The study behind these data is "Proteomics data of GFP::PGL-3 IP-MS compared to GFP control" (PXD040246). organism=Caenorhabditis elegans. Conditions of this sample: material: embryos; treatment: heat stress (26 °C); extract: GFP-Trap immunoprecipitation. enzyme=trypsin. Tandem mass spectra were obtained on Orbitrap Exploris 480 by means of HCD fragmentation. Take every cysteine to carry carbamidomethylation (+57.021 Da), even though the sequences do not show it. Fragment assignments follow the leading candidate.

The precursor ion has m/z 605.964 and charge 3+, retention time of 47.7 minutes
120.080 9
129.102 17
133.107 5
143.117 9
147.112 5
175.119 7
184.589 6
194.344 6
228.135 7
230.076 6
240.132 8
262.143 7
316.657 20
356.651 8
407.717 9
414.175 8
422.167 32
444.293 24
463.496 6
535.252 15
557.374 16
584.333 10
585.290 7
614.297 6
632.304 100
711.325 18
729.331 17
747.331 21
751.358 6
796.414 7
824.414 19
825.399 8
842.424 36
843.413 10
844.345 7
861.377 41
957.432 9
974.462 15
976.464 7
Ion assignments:
  147.112 y1
  262.143 y2
  422.167 y3
  535.252 y4
  632.304 y5
  316.657 y5++
  747.331 y6
  861.377 y7
  974.462 y8
  729.331 b7
  842.424 b8
  129.102 y1-H2O
  614.297 y5-H2O
  844.345 y7-NH3
  957.432 y8-NH3
  240.132 b2-H2O
  711.325 b7-H2O
  824.414 b8-H2O
  825.399 b8-NH3
  228.135 internal-LN
  230.076 internal-ND
Peptide matches:
#1 EKDGLEGLLNDPLCDK	99%
Modified residues: only the fixed ones
Chemical formula: C76H126N20O29S
Share of listed intensity explained: 72%
Cleavages seen: 9 of 15
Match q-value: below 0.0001
From protein: Chaperone ric-8 (ric-8, Q9GSX9)
Protein positions: 75-90
Observed mass: 1814.870 Da
Order taken from the database: E1-G7